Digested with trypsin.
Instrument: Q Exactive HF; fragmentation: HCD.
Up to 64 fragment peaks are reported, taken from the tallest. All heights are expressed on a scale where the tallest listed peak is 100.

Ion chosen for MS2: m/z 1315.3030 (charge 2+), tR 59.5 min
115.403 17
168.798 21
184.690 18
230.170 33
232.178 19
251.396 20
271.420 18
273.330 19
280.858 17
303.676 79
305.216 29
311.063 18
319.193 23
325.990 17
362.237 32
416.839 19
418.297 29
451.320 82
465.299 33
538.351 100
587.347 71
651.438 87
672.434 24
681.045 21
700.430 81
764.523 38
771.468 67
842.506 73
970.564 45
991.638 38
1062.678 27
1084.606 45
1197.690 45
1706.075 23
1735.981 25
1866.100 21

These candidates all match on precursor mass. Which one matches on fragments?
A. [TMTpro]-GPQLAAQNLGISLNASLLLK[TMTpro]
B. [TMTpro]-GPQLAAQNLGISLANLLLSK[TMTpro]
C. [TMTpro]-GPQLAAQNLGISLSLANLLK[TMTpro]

Candidate B. b and y ions matched in the spectrum: 10 for A, 14 for B and 10 for C.

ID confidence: almost certain
Peak annotations:
m/z 538.351: y2
m/z 651.438: y3
m/z 451.320: y1
m/z 700.430: b4
m/z 842.506: b6
m/z 587.347: b3
m/z 771.468: b5
m/z 1197.690: b9
m/z 1084.606: b8
m/z 970.564: b7
m/z 991.638: y6
m/z 764.523: y4
m/z 362.237: b1
m/z 305.216: cleaved tag
m/z 1062.678: y7
m/z 1735.981: b15-17
m/z 672.434: a4